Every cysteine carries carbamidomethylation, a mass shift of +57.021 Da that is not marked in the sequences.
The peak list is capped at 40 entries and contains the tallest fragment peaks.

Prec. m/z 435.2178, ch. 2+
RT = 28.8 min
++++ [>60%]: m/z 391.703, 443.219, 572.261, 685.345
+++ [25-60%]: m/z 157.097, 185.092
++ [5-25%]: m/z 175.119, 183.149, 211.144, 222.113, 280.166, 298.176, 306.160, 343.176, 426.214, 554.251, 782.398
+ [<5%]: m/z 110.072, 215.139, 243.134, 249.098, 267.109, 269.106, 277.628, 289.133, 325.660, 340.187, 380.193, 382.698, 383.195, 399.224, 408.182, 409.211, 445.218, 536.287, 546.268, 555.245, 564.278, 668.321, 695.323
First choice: SPLEHMR [near certain]
Modified residues: none | Elemental formula: C36H60N12O11S | Backbone bonds with an ion: 6 of 6 | From protein: Rho GTPase-activating protein 44 (ARHGAP44, Q17R89) | Position in protein: 793-799 | Neutral mass: 868.421 Da
Interpreted peaks: 175.119 (y1); 306.160 (y2); 443.219 (y3); 572.261 (y4); 685.345 (y5); 343.176 (y5^2); 782.398 (y6); 391.703 (y6^2); 185.092 (b2); 298.176 (b3); 564.278 (b5); 695.323 (b6); 289.133 (y2-17); 554.251 (y4-18); 277.628 (y4-18^2); 668.321 (y5-17); 382.698 (y6-18^2); 280.166 (b3-18); 409.211 (b4-18); 546.268 (b5-18); 157.097 (a2); 426.214 (prec-18^2); 183.149 (int. PL-28); 211.144 (int. PL); 215.139 (int. LE-28); 243.134 (int. LE); 249.098 (int. EH-18); 267.109 (int. EH); 269.106 (int. HM); 340.187 (int. PLE); 380.193 (int. LEH); 110.072 (imm. H)

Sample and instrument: Sampled organism(s): Homo sapiens. Fragmentation | HCD.